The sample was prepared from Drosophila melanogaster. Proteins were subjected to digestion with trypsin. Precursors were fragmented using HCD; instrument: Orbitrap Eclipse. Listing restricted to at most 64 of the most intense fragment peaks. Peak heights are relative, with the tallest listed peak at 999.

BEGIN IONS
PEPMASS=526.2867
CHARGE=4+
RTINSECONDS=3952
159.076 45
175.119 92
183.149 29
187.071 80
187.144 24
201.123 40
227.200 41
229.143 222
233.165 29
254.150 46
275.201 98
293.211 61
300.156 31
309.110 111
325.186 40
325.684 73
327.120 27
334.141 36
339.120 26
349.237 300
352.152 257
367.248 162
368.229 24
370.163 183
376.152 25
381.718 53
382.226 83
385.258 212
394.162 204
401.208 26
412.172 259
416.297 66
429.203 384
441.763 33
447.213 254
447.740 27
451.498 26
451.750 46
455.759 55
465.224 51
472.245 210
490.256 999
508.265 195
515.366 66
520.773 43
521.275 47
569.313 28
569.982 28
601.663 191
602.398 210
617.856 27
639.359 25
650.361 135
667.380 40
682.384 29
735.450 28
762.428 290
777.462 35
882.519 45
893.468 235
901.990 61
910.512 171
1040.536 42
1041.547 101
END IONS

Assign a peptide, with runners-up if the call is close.
1. ADLPGRPLELFMC(cam)SVLKR (0.99)

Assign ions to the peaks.
159.08 a2, 175.12 y1, 187.07 b2, 300.16 b3, 367.25 internal RPL, 381.72 y6²⁺, 416.30 y3, 451.50 y15⁴⁺, 451.75 y15⁴⁺ 13C, 515.37 y4, 520.77 y8²⁺, 521.28 y8²⁺ 13C, 569.31 y14³⁺, 601.66 y15³⁺, 602.40 y5, 639.36 y16³⁺, 650.36 internal PGRPLE, 762.43 y6, 893.47 y7, 901.99 y15²⁺, 1040.54 y8